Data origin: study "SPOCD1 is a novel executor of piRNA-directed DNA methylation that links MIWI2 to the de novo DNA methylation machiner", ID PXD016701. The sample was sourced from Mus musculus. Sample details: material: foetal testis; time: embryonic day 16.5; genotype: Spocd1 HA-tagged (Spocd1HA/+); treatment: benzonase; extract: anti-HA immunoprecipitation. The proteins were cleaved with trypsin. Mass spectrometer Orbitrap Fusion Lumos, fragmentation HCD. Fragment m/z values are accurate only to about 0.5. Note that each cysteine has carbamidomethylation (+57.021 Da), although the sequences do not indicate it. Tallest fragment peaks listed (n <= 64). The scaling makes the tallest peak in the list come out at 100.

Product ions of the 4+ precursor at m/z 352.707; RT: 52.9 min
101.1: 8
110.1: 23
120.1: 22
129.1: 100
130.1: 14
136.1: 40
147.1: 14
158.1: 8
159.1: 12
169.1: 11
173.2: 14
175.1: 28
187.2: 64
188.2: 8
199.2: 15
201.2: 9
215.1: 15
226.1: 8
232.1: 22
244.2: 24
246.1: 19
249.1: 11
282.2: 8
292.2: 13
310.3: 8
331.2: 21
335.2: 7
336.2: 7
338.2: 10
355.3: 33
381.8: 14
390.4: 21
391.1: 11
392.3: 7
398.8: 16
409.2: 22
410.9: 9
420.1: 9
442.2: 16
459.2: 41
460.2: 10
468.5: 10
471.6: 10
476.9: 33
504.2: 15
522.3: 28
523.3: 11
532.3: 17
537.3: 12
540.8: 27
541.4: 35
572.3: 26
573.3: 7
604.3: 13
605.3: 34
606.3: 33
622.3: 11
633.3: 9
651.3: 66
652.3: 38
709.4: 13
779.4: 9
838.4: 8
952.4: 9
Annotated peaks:
| m/z | ion |
|---|---|
| 175.1 | y1 +R |
| 232.1 | y2 +G |
| 331.2 | y3 +V |
| 459.2 | y4 +Q |
| 572.3 | y5 +I |
| 709.4 | y6 +H |
| 355.3 | y6 2+ |
| 838.4 | y7 +E |
| 420.1 | y7 2+ |
| 952.4 | y8 +N |
| 476.9 | y8 2+ |
| 540.8 | y9 2+ +K |
| 398.8 | y10 3+ +L |
| 215.1 | b2 +TL |
| 158.1 | y1-NH3 |
| 442.2 | y4-NH3 |
| 310.3 | b3-H2O |
| 187.2 | a2 |
| 110.1 | Imm-H |
| 460.2 | y4 isotope |
| 573.3 | y5 isotope |
Suggested sequence: TLLKNEHIQVGR
Certainty: very high
Alternatives: nothing close
Chemical formula: C61H106N20O18 | Calculated mass: 1406.7994 Da | Matched intensity: 35% | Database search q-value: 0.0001 | Stretches of unproven order: T1-L2